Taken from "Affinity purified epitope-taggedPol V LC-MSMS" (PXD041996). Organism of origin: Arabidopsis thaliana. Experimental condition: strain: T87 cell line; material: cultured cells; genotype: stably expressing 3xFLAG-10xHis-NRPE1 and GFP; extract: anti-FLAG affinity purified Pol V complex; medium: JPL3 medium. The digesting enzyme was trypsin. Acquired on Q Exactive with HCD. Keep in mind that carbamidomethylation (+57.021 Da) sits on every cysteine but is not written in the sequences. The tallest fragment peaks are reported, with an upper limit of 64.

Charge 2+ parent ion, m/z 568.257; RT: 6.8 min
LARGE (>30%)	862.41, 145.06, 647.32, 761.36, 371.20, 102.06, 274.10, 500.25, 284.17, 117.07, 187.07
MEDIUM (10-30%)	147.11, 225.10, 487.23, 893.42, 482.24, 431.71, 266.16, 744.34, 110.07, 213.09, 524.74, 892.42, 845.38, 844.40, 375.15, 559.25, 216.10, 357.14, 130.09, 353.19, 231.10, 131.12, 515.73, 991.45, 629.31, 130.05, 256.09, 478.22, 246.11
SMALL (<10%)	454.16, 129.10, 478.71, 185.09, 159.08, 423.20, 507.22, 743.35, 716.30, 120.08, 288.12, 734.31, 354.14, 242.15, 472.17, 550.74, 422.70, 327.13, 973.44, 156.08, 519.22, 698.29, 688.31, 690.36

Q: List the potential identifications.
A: SGETNFESHK - 0.99

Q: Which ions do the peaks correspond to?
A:
102.06: Imm-E
110.07: Imm-H
117.07: a2
120.08: Imm-F
129.10: y1-H2O
130.09: y1-NH3
145.06: b2
147.11: y1
159.08: int(GE-CO)
187.07: int(GE)
213.09: int(ET-H2O)
216.10: int(TN)
225.10: int(SH)
231.10: int(ET)
246.11: a3
256.09: b3-H2O
266.16: y2-H2O
274.10: b3
284.17: y2
288.12: int(GET)
353.19: y3-H2O
354.14: int(ESH)
357.14: b4-H2O
371.20: y3
375.15: b4
422.70: y7-H2O^2
423.20: y7-NH3^2
431.71: y7^2
472.17: b5-NH3
482.24: y4-H2O
487.23: y8-H2O^2
500.25: y4
515.73: y9-H2O^2
524.74: y9^2
559.25: prec-H2O^2
629.31: y5-H2O
647.32: y5
743.35: y6-H2O
744.34: y6-NH3
761.36: y6
844.40: y7-H2O
845.38: y7-NH3
862.41: y7
973.44: y8-H2O
991.45: y8

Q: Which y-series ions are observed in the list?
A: y1, y2, y3, y4, y5, y6, y7, y8 and y9.

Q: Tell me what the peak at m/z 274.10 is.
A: The signal at m/z 274.10 is annotated b3: the first 3 residues (SGE), charge 1+.

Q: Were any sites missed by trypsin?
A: No site was missed.

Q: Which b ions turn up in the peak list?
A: b2, b3 and b4.